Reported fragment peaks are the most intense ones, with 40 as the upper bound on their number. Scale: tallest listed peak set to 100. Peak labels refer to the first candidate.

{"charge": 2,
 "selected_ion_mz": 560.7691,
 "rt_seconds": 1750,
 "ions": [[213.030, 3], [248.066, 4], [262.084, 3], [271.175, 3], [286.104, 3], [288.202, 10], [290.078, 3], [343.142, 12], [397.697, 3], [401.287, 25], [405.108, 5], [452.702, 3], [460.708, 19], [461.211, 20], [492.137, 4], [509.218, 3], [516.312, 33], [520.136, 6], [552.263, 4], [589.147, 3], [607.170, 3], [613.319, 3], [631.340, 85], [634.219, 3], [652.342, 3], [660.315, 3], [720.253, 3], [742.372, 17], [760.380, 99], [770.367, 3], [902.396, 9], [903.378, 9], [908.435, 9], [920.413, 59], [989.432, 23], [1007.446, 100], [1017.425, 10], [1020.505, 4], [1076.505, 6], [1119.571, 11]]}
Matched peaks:
288.20 y2 +LR
401.29 y3 +L
516.31 y4 +D
631.34 y5 +D
760.38 y6 +E
920.41 y7 +C[Carbamidomethyl]
460.71 y7²⁺
1007.45 y8 +S
720.25 b6
271.18 y2-NH3
613.32 y5-H2O
742.37 y6-H2O
902.40 y7-H2O
903.38 y7-NH3
989.43 y8-H2O
343.14 b3-H2O
552.26 parent-NH3²⁺
262.08 int. C[Carbamidomethyl]E-CO
290.08 int. C[Carbamidomethyl]E
405.11 int. C[Carbamidomethyl]ED
492.14 int. SC[Carbamidomethyl]ED
520.14 int. C[Carbamidomethyl]EDD
461.21 y7²⁺ iso1
ID: LSC[Carbamidomethyl]EDDLLR
P(correct): 99%
PTMs: carbamidomethylation on C3; Elemental formula: C45H77N13O18S; Monoisotopic mass: 1119.5230 Da; Matched intensity: 88%; Bond coverage: 7 of 8; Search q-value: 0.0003; Protein match: Protein translocase subunit SecA (secA, B8H392); Residues: 600-608; Species: Caulobacter vibrioides

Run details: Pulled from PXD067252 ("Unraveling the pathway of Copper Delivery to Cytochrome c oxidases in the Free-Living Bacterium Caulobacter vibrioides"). The specimen is from Caulobacter vibrioides NA1000. Experimental condition: strain: NA1000; material: whole cells. Digested with trypsin. Acquired on timsTOF Pro.